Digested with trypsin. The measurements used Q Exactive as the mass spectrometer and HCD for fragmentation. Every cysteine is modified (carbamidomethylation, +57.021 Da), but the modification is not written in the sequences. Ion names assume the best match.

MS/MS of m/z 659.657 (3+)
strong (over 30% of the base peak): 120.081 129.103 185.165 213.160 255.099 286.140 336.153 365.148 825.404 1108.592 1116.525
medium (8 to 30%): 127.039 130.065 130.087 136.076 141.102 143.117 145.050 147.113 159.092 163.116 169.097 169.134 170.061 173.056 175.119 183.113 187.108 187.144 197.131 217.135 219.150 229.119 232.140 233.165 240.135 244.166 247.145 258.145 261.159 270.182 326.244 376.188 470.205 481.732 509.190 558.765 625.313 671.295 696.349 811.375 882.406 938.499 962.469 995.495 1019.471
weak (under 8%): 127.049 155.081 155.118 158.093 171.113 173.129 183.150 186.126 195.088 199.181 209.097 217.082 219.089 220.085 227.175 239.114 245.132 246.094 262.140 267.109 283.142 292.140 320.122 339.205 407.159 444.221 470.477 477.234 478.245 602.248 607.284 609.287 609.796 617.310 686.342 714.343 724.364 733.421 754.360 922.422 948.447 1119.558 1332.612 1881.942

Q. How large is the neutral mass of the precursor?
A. Neutral mass = 3 × (m/z − 1.00728) = 1975.949 Da.

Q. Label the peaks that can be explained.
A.
175.119	y1
478.245	y4
625.313	y5
696.349	y6
825.404	y7
481.732	y8^2+
1019.471	y9
1116.525	y10
558.765	y10^2+
609.287	y11^2+
1332.612	y12
173.056	b2
286.140	b3
158.093	y1-NH3
714.343	y13-H2O^2+
258.145	a3
292.140	internal-PGH
376.188	internal-FLD
477.234	internal-FLDT
120.081	imm(F)

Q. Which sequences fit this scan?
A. GDIVFLDTPGHEAFTAMR (99%)